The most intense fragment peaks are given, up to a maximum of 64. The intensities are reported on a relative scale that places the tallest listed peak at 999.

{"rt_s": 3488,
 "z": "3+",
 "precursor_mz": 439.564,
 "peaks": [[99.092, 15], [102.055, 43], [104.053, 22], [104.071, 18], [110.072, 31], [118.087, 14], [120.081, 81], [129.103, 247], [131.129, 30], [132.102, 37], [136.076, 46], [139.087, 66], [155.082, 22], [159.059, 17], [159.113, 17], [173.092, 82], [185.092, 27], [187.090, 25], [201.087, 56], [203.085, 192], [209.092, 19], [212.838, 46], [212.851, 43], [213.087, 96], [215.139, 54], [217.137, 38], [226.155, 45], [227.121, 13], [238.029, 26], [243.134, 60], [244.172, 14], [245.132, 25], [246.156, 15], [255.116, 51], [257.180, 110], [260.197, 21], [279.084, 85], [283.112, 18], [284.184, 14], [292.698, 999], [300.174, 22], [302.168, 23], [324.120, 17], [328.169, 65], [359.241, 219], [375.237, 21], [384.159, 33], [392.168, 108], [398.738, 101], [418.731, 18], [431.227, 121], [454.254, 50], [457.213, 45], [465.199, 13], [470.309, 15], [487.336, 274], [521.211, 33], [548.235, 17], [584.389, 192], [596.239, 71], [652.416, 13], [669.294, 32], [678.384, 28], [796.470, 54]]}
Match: M(+15.99)MLEPDPKLRA
Probability: 65%
Other contenders: MM(+15.99)LEPDPKLRA, 35%
From protein: Membrane-associated tyrosine- and threonine-specific cdc2-inhibitory kinase (PKMYT1, Q99640); Location: 338-348; Protein's organism: Homo sapiens; Neutral mass: 1315.670 Da
Assignments for the leading candidate: {"102.055": "immonium E", "104.053": "immonium M", "185.092": "internal PD-CO", "213.087": "internal PD", "215.139": "internal LE-CO", "217.137": "internal ML-CO", "226.155": "internal PK", "243.134": "internal LE", "244.172": "y(4)++", "245.132": "internal ML", "246.156": "y(2)+", "279.084": "b(2)+", "284.184": "y(5)-NH3++", "292.698": "y(5)++", "328.169": "b(3)-CH4SO+", "359.241": "y(3)+", "392.168": "b(3)+", "398.738": "y(7)++", "454.254": "y(8)-H2O++", "457.213": "b(4)-CH4SO+", "470.309": "y(4)-NH3+", "487.336": "y(4)+", "521.211": "b(4)+", "584.389": "y(5)+", "669.294": "b(6)-CH4SO+", "796.470": "y(7)+"}

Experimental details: Sampled organism(s): Homo sapiens. HLA-I complexes immunoprecipitated with cross-linked W6/32 antibody from 10^8 cells, C18 desalting, iRT spike-in; Easy-nLC 1200 with 450 mm C18 column, 120 min gradient, Q Exactive HF-X, DDA Top20 and DIA. No protease step here; the peptides were measured undigested. MS/MS fragmentation: HCD.